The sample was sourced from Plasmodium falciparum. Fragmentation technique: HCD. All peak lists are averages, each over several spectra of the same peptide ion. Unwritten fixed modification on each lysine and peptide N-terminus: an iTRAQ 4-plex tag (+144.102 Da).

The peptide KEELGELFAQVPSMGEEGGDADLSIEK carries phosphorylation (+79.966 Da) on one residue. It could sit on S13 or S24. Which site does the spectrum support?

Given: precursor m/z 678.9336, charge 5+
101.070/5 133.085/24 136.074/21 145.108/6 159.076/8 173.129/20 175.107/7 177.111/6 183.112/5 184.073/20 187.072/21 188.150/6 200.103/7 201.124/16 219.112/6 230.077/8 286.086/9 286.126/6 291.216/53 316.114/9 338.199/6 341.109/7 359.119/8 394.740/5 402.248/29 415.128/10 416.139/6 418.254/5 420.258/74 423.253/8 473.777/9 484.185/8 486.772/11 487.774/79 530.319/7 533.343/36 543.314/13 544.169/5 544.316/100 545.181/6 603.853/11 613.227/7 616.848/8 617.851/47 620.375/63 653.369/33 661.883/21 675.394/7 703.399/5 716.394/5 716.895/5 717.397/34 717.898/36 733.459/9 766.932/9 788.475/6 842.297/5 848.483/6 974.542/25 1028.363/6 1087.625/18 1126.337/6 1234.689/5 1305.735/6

Result: site S13, KEELGELFAQVPS[Phospho]MGEEGGDADLSIEK. The signal assigned to y4 at 620.375, y5 at 733.459 and y6 at 848.483 is compatible with S13 and not with S24.

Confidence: near certain
Peak labels: [(101.070, "imm(Q)"), (145.108, "cleaved tag"), (159.076, "int. GE-CO"), (173.129, "int. LS-CO"), (183.112, "int. LS-H2O"), (187.072, "int. GE"), (200.103, "int. AQ"), (201.124, "int. LS"), (219.112, "int. FA"), (230.077, "int. GGD"), (291.216, "y1"), (316.114, "int. GEE"), (338.199, "b3^2"), (359.119, "int. EGGD"), (394.740, "b4^2"), (402.248, "y2-H2O"), (420.258, "y2"), (423.253, "b5^2"), (487.774, "b6^2"), (533.343, "y3"), (544.316, "b7^2"), (617.851, "b8^2"), (620.375, "y4"), (653.369, "b9^2"), (675.394, "b3"), (717.397, "b10^2"), (717.898, "b10^2 13C"), (733.459, "y5"), (766.932, "b11^2"), (788.475, "b4"), (848.483, "y6"), (974.542, "b6"), (1087.625, "b7"), (1234.689, "b8"), (1305.735, "b9")]